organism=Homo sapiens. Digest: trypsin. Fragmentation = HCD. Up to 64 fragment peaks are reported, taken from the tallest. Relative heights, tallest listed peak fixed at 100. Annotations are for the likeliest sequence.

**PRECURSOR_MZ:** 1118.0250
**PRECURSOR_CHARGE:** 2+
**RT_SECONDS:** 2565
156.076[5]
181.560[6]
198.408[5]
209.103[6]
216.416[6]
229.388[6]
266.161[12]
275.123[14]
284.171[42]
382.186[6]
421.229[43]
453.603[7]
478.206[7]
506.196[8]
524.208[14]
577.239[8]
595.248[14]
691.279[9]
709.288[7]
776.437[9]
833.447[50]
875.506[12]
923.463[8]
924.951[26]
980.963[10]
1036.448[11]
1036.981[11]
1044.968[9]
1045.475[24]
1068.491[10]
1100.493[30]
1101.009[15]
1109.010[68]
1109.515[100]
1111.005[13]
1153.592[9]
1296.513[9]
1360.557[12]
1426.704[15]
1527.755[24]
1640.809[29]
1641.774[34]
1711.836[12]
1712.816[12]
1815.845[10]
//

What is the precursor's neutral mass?
(m/z − 1.00728) × 2 = 2234.035 Da.

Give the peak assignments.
{"1109.515": "precursor-17^2", "1109.010": "precursor-18^2", "421.229": "y3", "284.171": "y2", "1640.809": "y14", "924.951": "y16^2", "524.208": "b4", "595.248": "b5", "275.123": "int(HH)", "1711.836": "y15", "266.161": "y2-18", "875.506": "y7", "1036.448": "b18-17^2", "691.279": "b6-18", "776.437": "y6", "1044.968": "b18^2", "1153.592": "y9", "506.196": "b4-18", "577.239": "b5-18", "709.288": "b6", "209.103": "int(HA)"}

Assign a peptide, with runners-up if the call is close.
1) EEQHANTSANYDVELLHHK (confidence 0.99)